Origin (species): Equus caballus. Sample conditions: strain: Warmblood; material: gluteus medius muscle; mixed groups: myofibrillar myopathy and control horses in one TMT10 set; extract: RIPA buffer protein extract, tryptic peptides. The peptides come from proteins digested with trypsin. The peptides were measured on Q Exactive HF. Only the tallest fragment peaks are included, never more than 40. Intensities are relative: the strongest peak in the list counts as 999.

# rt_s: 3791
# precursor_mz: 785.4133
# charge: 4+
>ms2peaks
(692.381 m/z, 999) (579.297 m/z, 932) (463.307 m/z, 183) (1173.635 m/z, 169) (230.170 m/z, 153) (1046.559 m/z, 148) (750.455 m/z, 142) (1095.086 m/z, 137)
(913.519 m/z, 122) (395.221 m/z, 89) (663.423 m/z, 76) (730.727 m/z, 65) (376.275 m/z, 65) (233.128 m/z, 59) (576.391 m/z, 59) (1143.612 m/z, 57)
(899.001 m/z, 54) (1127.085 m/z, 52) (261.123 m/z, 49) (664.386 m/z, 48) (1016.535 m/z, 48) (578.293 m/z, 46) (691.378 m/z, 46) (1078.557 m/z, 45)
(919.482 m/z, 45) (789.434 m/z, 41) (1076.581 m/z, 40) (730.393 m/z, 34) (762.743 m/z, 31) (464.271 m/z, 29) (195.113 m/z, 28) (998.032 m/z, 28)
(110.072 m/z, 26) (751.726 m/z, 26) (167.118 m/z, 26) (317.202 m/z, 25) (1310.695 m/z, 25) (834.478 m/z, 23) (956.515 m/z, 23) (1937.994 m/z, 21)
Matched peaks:
* 376.275 = y1 +K[TMT6plex]
* 463.307 = y2 +S
* 576.391 = y3 +I
* 663.423 = y4 +S
* 750.455 = y5 +S
* 913.519 = y6 +Y
* 1076.581 = y7 +Y
* 1173.635 = y8 +P
* 1310.695 = y9 +H
* 834.478 = y10++ +K[TMT6plex]
* 899.001 = y11++ +E
* 956.515 = y12++ +D
* 1078.557 = y14++ +PM[Oxidation]
* 1127.085 = y15++ +P
* 751.726 = y15+++
* 317.202 = b1 +[TMT6plex]-S
* 464.271 = b2 +F
* 579.297 = b3 +D
* 692.381 = b4 +I
* 789.434 = b5 +P
* 1046.559 = y14-CH4SO++
* 1095.086 = y15-CH4SO++
* 664.386 = a4
* 167.118 = internal-PP-CO
* 195.113 = internal-PP
* 233.128 = internal-PY-CO
* 261.123 = internal-PY
* 110.072 = imm. H
* 230.170 = whole tag
Sequence: [TMT6plex]-SFDIPPPPM[Oxidation]DEK[TMT6plex]HPYYSSISK[TMT6plex]
Assignment confidence: firm, 99%
Other candidates: none found
Calculated monoisotopic mass: 3137.6352 Da
Bond coverage: 19 of 20
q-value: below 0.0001
Precursor neutral mass: 3137.624 Da